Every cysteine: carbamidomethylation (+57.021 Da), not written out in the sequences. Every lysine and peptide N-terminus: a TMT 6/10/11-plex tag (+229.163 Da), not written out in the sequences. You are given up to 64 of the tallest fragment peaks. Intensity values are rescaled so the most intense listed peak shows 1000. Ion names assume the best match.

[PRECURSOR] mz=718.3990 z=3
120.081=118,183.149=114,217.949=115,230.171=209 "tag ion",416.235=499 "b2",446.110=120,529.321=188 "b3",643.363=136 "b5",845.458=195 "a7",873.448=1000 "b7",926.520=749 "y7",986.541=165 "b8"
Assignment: ADLGGTEILQPLQHIYR
Conf.: high
Modifications: only the fixed ones
Chemical formula: C94[13C]4H158N25[15N]O28
Theoretical neutral mass: 2152.1843 Da
Precursor mass error: -4.3 ppm
Precursor neutral mass: 2152.175 Da

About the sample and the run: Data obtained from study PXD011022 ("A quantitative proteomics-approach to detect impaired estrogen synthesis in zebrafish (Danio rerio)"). The sample analysed here came from Danio rerio. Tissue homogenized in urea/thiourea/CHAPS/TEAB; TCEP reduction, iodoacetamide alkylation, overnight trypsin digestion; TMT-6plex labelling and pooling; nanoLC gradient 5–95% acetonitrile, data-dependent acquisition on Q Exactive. Sample conditions: material: testis; time: 21 days exposure. enzyme=trypsin. Recorded on Q Exactive.